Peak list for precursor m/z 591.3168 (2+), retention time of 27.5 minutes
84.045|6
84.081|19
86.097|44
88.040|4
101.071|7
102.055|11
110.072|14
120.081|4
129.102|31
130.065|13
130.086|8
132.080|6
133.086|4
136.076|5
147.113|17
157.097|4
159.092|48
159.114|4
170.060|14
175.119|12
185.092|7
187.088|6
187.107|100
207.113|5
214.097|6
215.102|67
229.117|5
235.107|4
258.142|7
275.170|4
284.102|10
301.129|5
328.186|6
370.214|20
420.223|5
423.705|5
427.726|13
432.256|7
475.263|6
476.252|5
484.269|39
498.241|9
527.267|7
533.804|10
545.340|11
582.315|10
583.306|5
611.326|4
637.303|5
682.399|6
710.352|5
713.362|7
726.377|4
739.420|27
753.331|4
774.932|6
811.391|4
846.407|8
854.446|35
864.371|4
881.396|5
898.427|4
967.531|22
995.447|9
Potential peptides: {"DVLDGHLREK": 0.99}
Modifications: none | Chemical formula: C50H84N16O17 | Protein's organism: Homo sapiens | Precursor neutral mass: 1180.619 Da
Annotation:
mz,ion
187.11,a2
215.10,b2
86.10,L/I immonium
484.27,y8++
854.45,y7
129.10,y1-H2O
739.42,y6
967.53,y8
370.21,y6++
84.08,K-NH3 immonium
147.11,y1
110.07,H immonium
427.73,y7++
545.34,y4
102.06,E immonium
533.80,y9++
582.32,precursor-H2O++
130.09,y1-NH3
432.26,y3
258.14,y2-H2O
328.19,b3
84.05,E-H2O immonium
682.40,y5
475.26,y8-H2O++
229.12,int(LD)
88.04,a1

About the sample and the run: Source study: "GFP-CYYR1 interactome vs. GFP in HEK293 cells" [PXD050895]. The sample analysed here came from Homo sapiens. Sample conditions: strain: HEK293; material: cell lysate; extract: GFP-Trap affinity pull-down. The sample was digested using trypsin. Instrument: Q Exactive HF-X; fragmentation: HCD.